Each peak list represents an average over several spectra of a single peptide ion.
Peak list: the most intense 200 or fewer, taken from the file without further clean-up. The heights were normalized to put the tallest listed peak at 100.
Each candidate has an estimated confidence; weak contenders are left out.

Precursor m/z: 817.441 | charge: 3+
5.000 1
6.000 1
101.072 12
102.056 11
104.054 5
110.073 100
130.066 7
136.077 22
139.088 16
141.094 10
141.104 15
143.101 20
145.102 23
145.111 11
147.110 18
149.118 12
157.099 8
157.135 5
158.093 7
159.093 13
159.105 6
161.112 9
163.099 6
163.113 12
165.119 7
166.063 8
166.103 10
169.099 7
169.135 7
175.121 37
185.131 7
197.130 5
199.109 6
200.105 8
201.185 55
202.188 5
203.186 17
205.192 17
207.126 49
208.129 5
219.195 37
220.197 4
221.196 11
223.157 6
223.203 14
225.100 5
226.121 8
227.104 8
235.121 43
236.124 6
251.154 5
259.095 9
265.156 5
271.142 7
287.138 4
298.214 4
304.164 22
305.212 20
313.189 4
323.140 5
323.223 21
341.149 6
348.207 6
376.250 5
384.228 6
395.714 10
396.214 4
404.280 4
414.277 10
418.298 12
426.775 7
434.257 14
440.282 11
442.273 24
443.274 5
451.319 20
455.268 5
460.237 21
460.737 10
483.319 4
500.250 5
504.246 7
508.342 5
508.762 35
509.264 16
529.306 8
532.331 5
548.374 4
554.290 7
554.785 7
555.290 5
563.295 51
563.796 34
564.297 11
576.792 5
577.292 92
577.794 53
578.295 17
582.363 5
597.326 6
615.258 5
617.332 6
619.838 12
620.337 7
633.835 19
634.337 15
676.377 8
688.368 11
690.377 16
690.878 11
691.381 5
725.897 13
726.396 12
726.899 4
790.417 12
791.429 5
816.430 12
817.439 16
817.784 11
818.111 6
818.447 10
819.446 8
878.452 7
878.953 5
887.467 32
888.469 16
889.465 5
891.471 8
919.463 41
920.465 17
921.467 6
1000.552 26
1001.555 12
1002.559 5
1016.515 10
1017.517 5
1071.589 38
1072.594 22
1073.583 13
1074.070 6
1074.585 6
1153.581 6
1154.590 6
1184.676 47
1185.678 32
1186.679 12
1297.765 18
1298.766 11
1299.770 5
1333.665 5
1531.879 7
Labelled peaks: 110.073 (immonium H), 577.292 (b7++), 577.794 (b7++ M+1), 207.126 (int PH-CO), 1184.676 (y11), 235.121 (int PH), 919.463 (b5), 1071.589 (y10), 175.121 (y1), 508.762 (b6++), 1185.678 (y11 M+1), 887.467 (y8), 1000.552 (y9), 442.273 (b1), 304.164 (y2), 1072.594 (y10 M+1), 460.237 (b5++), 305.212 (intact tag), 633.835 (b8++), 1297.765 (y12), 920.465 (b5 M+1), 578.295 (b7++ M+2), 509.264 (b6++ M+1), 690.377 (b9++), 888.469 (y8 M+1), 817.439 (parent+++), 634.337 (b8++ M+1), 725.897 (b10++), 1073.583 (y10 M+2), 1001.555 (y9 M+1), 726.396 (b10++ M+1), 101.072 (immonium Q), 790.417 (b4), 1186.679 (y11 M+2), 688.368 (y6), 102.056 (immonium E), 1298.766 (y12 M+1), 817.784 (parent+++ M+1), 690.878 (b9++ M+1), 818.447 (parent+++ M+3), 395.714 (b4++), 1016.515 (b6), 414.277 (a1), 460.737 (b5++ M+1), 259.095 (int EE), 529.306 (b2), 891.471 (a5), 676.377 (b3), 200.105 (int AQ), 227.104 (int EP), 185.131 (int LA), 504.246 (y4), 158.093 (y1-NH3), 271.142 (int AQA), 1531.879 (y14), 223.157 (int HI-CO), 348.207 (int PHI), 617.332 (y5), 1153.581 (b7), 236.124 (int PH M+1), 341.149 (int NEP), 199.109 (int EP-CO), 921.467 (b5 M+2), 384.228 (int AIAQ), 1154.590 (b7 M+1), 818.111 (parent+++ M+2), 1074.585 (y10 M+3), 1299.770 (y12 M+2), 691.381 (b9++ M+2), 265.156 (b2++), 500.250 (b6-NH3++), 157.135 (int LA-CO), 323.140 (int NEP-H2O), 1017.517 (b6 M+1), 208.129 (int PH-CO M+1), 889.465 (y8 M+2), 791.429 (b4 M+1), 443.274 (b1 M+1), 251.154 (int HI), 1002.559 (y9 M+2), 532.331 (int PHILA), 396.214 (b4++ M+1), 298.214 (int ILA), 313.189 (int IAQ), 287.138 (y2-NH3), 726.899 (b10++ M+2)
Interpretation: (itraq8)-HSFNEPHILAIAQAIAEER
Chance of being right: 99%
Mods: an iTRAQ 8-plex tag on the N-terminus
Molecular formula: C102[13C]7H172N31[15N]O32
Intensity explained: 64%
Source protein: Phosphoglucomutase (pgm, P36938)
Position in protein: 54-72
Order not fixed by the main ion series: A12-Q13, A16-E17

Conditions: The sample material stems from Escherichia coli. Precursors were fragmented using HCD.